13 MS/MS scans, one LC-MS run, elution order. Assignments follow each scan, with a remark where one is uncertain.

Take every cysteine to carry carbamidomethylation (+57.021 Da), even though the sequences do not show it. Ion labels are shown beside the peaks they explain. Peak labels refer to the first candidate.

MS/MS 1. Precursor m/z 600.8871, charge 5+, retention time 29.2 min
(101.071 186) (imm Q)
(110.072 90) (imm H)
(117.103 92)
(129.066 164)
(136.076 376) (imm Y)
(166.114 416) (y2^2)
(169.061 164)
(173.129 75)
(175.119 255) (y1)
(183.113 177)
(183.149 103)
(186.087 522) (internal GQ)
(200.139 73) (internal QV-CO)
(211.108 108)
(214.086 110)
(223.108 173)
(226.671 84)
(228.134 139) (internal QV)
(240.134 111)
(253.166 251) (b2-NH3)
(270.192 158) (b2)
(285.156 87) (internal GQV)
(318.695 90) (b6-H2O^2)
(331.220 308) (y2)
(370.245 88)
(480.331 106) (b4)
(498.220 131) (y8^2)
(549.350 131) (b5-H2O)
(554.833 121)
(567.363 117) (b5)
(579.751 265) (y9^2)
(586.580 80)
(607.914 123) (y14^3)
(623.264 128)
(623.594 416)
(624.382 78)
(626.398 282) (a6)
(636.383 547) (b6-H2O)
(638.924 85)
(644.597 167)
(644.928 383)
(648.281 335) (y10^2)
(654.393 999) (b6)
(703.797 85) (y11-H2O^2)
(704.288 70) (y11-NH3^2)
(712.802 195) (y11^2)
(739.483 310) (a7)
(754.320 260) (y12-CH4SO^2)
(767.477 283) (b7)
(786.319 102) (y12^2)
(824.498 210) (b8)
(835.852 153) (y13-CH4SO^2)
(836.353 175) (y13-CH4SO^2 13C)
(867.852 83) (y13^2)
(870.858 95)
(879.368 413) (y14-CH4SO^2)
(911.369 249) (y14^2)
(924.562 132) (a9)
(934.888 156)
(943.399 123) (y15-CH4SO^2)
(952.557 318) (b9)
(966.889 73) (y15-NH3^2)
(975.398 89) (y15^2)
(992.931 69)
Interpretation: IRPISSIGQVQSYM[+15.9949]EHYCNSSTDRR
ID confidence: 0.99
Modifications: oxidation on M14 | Formula: C124H198N40O43S2 | Monoisotopic mass: 2999.3978 Da | Bonds covered: 17 of 24

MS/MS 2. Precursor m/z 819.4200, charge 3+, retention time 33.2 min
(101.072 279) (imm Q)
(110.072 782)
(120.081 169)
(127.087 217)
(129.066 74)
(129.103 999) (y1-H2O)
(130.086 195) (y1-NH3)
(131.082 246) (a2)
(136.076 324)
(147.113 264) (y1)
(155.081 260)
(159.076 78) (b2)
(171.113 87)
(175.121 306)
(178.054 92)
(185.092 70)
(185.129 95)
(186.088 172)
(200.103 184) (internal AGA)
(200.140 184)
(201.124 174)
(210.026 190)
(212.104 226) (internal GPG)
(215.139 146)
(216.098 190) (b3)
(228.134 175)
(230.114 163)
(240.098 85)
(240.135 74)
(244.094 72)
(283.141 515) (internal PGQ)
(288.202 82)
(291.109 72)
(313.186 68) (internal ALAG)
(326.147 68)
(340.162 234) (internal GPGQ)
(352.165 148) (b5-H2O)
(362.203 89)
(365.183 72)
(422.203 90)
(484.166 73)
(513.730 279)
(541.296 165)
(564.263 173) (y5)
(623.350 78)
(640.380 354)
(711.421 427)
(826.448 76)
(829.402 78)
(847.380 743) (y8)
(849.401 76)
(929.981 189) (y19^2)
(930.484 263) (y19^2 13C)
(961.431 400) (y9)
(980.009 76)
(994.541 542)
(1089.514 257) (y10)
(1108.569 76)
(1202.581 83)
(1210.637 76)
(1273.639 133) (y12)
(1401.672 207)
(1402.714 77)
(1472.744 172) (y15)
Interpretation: SAGPGQVTTALAGAAIKNPGENESSK isolated at M+1
ID confidence: 0.90
Modifications: none | Formula: C102H171N31O39 | Monoisotopic mass: 2454.2350 Da | Bonds covered: 10 of 25

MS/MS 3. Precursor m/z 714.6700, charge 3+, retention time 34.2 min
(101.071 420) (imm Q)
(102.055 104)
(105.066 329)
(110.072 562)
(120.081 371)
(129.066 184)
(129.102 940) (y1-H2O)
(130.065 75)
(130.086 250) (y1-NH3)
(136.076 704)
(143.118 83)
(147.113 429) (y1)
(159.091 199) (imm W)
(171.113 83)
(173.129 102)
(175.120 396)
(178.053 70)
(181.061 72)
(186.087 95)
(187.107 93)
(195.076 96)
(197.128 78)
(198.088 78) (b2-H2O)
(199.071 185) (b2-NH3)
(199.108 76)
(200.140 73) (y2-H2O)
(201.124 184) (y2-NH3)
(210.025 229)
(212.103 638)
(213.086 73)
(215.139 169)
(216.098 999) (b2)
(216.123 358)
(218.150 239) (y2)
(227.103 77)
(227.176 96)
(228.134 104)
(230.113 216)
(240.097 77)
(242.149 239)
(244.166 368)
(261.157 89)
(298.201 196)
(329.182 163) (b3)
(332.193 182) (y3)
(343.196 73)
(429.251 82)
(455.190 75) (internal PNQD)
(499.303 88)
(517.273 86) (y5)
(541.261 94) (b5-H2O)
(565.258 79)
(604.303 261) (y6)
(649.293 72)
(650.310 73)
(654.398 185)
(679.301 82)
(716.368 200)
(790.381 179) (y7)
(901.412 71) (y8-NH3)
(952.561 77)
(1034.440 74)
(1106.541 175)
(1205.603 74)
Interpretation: SQIQ[+0.9840]TPNPNQDQWSGQNAK
ID confidence: 0.20
Other candidates: SQIQTPNPNQDQWSGQNAK isolated at M+1 0.20; SQIQTPNPNQDQ[+0.9840]WSGQNAK 0.20; SQIQTPNPN[+0.9840]QDQWSGQNAK 0.15

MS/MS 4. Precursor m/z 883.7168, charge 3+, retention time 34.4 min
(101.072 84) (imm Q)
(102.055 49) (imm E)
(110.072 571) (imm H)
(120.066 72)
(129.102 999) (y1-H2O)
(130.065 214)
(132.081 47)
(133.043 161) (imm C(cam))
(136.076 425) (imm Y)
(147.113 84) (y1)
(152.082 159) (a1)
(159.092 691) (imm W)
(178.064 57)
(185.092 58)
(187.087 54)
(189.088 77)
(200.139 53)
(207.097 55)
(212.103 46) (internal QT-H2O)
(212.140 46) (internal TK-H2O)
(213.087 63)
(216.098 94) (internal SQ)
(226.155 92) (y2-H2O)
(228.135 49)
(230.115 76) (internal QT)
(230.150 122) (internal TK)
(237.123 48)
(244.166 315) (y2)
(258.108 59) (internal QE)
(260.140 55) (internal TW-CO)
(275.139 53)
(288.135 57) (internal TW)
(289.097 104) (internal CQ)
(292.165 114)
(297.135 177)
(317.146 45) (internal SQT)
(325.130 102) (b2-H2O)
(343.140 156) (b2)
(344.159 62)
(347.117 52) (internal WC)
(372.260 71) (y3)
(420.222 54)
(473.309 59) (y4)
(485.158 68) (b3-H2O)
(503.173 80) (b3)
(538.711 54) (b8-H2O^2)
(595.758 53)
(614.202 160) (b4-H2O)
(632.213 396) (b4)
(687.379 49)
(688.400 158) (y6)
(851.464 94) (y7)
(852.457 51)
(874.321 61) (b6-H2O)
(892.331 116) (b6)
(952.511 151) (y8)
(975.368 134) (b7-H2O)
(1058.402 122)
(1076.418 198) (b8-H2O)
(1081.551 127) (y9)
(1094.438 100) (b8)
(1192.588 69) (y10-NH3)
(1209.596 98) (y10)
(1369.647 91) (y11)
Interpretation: [+42.0106]-HYCEPYTTWCQETYSQTKPK
ID confidence: 0.99
Modifications: acetylation on the N-terminus | Formula: C117H165N29O38S2 | Monoisotopic mass: 2648.1312 Da | Bonds covered: 15 of 19

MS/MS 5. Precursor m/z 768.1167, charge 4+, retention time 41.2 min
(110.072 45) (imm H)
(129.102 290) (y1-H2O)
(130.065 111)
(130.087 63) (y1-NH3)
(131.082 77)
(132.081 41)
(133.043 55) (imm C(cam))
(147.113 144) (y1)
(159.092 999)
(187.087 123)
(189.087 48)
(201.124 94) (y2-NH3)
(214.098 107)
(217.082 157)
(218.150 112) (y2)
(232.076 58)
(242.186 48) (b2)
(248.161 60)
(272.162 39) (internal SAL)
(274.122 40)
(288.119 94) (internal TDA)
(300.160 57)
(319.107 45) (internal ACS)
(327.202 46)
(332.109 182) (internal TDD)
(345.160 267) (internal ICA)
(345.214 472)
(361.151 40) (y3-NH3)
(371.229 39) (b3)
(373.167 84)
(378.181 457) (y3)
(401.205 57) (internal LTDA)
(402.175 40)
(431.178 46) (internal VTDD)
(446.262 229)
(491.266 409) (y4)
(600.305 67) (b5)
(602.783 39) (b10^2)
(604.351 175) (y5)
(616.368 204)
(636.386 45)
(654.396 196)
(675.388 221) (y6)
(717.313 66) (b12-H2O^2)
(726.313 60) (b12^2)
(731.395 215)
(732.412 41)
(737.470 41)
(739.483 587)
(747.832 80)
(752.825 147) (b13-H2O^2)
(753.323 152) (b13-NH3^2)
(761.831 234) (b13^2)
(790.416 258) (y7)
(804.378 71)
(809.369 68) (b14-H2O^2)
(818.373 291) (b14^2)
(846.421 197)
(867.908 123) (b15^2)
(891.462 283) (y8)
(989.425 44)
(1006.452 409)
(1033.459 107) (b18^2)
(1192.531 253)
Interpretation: LKENN[+0.9840]HCHVACSALVTDDLTDAIICAK
ID confidence: 0.55
Other candidates: LKEN[+0.9840]NHCHVACSALVTDDLTDAIICAK 0.45
Positional isomers that this scan does not fully resolve.

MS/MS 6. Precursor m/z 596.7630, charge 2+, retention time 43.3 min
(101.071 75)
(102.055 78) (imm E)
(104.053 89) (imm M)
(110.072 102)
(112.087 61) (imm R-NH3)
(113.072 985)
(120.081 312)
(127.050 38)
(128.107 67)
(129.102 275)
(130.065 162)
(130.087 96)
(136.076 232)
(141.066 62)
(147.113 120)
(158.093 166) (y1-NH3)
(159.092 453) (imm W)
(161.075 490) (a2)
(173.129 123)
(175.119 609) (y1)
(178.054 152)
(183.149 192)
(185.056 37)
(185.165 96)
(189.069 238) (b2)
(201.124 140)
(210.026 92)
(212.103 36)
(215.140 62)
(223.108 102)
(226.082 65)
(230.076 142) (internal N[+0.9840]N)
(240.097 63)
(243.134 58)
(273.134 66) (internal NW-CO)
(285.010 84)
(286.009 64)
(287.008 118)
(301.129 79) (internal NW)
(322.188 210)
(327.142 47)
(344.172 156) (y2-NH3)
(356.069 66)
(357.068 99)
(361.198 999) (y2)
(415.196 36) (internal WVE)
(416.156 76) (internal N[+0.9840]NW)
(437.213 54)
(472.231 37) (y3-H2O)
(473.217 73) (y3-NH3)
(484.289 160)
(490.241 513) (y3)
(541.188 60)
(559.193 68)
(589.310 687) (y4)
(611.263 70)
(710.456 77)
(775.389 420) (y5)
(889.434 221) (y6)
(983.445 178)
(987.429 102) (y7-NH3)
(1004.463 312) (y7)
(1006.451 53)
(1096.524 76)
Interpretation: GMN[+0.9840]NWVEWR
ID confidence: 0.98
Modifications: deamidation on N3 | Formula: C53H73N15O15S | Monoisotopic mass: 1191.5131 Da | Bonds covered: 7 of 8

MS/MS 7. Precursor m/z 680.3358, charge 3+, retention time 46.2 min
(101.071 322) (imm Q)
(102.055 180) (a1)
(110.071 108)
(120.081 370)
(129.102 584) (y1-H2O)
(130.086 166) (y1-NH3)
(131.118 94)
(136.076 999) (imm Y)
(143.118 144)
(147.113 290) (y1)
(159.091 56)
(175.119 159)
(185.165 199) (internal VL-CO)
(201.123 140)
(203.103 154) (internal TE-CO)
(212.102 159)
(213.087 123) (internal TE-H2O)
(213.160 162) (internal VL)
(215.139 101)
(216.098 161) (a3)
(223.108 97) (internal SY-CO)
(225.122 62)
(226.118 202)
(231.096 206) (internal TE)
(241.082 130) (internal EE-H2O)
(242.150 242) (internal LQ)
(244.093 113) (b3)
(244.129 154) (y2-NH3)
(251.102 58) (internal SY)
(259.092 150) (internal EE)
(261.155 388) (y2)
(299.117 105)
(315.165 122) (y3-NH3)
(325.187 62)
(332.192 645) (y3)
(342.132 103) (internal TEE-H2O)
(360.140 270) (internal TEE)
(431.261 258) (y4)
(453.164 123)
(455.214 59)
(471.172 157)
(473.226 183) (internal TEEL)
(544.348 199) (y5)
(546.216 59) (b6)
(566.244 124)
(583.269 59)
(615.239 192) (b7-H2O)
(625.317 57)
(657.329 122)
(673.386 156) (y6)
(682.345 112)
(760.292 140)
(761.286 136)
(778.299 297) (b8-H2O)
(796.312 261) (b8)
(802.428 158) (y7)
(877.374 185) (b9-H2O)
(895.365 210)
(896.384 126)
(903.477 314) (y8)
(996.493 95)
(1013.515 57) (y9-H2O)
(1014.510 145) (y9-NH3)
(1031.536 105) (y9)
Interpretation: Q[+0.9840]GGSQSSYVLQTEELVANK
ID confidence: 0.95
Other candidates: QGGSQ[+0.9840]SSYVLQTEELVANK 0.05
Positional isomers that this scan does not fully resolve.
Modifications: deamidation on Q1 | Formula: C86H139N23O34 | Monoisotopic mass: 2037.9855 Da | Bonds covered: 12 of 18

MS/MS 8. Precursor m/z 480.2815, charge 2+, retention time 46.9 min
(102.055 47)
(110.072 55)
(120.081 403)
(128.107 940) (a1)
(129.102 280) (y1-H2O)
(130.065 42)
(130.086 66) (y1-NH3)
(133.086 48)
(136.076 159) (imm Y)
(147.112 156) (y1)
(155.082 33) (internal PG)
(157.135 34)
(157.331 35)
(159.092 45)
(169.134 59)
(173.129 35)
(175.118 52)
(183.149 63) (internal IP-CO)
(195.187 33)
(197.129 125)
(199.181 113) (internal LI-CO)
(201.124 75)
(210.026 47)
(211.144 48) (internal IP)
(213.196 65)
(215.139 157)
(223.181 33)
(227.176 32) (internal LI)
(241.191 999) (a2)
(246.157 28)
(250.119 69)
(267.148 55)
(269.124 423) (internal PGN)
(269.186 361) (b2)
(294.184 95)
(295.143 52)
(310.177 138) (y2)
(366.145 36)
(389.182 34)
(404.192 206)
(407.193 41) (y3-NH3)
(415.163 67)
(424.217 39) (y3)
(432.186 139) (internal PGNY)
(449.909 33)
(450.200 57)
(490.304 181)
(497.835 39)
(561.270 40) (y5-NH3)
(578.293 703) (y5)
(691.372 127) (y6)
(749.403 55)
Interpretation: [+42.0106]-LLIPGNYK
ID confidence: 0.99
Modifications: acetylation on the N-terminus | Formula: C46H74N10O12 | Monoisotopic mass: 958.5488 Da | Bonds covered: 5 of 7

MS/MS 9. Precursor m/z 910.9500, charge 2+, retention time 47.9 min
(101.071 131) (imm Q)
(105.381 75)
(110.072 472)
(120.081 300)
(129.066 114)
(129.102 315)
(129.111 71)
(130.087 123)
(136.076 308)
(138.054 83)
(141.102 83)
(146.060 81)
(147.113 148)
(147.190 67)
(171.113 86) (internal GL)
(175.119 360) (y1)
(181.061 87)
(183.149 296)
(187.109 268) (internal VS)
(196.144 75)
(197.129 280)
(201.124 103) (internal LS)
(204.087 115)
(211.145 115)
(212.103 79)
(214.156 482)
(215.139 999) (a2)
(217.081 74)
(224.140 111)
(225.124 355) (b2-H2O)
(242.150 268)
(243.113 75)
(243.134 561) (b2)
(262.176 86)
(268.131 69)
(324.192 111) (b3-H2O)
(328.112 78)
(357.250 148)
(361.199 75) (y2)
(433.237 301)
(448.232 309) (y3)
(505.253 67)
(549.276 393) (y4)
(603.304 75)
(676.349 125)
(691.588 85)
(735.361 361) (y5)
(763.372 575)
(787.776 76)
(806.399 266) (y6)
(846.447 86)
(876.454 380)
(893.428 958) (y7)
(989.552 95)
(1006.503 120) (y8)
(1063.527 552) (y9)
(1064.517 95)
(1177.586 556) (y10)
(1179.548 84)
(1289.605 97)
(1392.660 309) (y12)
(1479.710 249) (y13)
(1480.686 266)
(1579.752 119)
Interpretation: Q[+0.9840]IVSSQNGLSAWTSWR
ID confidence: 0.80
Other candidates: QIVSSQ[+0.9840]NGLSAWTSWR 0.15
Positional isomers that this scan does not fully resolve.

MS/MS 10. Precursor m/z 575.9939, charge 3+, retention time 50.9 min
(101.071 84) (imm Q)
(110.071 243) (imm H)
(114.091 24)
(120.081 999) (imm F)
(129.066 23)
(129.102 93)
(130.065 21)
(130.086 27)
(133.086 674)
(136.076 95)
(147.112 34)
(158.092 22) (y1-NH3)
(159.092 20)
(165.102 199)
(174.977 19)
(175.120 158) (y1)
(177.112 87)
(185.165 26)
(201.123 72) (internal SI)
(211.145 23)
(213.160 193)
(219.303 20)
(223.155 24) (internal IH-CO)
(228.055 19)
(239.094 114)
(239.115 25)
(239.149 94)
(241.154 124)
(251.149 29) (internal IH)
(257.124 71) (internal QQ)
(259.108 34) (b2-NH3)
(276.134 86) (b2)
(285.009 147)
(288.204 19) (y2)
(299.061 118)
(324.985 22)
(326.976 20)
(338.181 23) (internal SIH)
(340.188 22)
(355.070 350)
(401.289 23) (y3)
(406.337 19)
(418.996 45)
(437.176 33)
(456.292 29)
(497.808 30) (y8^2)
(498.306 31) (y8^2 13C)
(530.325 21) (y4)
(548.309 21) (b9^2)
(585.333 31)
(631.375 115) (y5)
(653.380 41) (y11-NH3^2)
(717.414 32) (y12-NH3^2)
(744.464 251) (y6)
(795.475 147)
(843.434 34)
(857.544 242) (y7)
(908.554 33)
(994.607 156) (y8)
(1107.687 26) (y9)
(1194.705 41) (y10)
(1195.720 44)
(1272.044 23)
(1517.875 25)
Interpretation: FQQQSIHLLTELLR
ID confidence: 0.99
Modifications: none | Formula: C78H128N22O22 | Monoisotopic mass: 1724.9574 Da | Bonds covered: 11 of 13

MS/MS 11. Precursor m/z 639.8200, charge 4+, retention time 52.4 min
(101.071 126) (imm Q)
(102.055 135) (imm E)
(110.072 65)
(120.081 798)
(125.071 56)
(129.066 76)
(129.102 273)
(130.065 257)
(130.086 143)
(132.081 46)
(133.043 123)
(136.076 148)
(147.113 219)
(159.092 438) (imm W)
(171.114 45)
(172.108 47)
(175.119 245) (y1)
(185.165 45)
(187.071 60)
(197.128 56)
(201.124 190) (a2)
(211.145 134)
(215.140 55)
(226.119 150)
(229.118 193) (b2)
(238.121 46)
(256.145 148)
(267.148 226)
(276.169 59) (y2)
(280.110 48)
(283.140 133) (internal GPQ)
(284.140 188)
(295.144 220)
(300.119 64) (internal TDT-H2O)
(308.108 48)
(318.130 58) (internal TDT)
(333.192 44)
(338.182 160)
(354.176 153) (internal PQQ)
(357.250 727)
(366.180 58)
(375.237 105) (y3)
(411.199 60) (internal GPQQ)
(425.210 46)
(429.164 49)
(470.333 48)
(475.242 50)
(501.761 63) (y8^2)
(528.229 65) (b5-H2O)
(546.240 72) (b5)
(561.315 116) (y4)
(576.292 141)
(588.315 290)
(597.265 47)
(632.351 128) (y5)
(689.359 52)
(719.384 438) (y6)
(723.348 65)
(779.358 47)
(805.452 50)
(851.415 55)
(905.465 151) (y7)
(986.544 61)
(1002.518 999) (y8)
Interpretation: VETDTIGAGEGPQQAVPWSAWVTR isolated at M+1
ID confidence: 0.90
Modifications: none | Formula: C113H171N31O37 | Monoisotopic mass: 2554.2452 Da | Bonds covered: 10 of 23

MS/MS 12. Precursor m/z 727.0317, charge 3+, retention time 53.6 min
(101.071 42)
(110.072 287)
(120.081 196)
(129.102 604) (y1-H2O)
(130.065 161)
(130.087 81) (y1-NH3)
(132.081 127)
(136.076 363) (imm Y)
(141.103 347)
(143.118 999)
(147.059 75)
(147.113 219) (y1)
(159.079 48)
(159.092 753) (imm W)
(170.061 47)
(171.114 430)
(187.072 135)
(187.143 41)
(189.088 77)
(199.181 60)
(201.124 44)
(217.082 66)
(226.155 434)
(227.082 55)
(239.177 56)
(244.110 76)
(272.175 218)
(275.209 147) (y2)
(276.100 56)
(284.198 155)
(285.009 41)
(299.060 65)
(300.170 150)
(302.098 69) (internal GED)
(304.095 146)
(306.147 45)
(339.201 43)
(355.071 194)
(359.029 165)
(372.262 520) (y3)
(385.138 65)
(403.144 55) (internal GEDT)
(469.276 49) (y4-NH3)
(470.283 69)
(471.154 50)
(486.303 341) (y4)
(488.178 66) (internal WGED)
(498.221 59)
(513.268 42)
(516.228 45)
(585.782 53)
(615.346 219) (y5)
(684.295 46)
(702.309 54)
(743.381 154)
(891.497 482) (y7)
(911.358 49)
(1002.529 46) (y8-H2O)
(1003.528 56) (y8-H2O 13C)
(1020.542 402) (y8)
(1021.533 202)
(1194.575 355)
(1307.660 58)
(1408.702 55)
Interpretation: [+43.0058]-GIIWGEDTLMEYLENPKK
ID confidence: 0.90
Modifications: carbamylation on the N-terminus | Formula: C98H151N23O31S | Monoisotopic mass: 2178.0667 Da | Bonds covered: 7 of 17

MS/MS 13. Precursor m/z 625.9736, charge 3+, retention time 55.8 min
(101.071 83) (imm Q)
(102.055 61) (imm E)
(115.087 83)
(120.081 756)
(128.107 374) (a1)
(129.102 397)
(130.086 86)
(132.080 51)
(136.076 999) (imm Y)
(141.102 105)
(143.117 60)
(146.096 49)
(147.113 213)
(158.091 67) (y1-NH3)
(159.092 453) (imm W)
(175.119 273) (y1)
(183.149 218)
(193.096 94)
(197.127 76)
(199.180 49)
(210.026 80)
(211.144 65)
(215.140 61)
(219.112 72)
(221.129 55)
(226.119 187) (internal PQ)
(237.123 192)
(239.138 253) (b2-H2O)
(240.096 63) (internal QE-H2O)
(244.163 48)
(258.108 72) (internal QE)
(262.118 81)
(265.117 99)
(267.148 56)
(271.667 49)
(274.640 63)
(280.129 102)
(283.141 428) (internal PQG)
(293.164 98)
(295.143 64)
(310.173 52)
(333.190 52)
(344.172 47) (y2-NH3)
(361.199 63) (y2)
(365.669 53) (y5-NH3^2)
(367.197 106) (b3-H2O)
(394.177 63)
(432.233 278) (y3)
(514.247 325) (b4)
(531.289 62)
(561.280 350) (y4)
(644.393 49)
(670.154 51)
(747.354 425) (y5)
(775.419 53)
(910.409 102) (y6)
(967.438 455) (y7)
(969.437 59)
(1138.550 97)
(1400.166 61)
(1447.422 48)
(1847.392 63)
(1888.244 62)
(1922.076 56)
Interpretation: [+42.0106]-ITQEPQGLGYWEAWR
ID confidence: 0.99
Modifications: acetylation on the N-terminus | Formula: C87H122N22O25 | Monoisotopic mass: 1874.8951 Da | Bonds covered: 8 of 14

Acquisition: Species: Homo sapiens. Experimental condition: material: ejaculated spermatozoa. Digestion of the proteins employed trypsin. The experiment used HCD for fragmentation.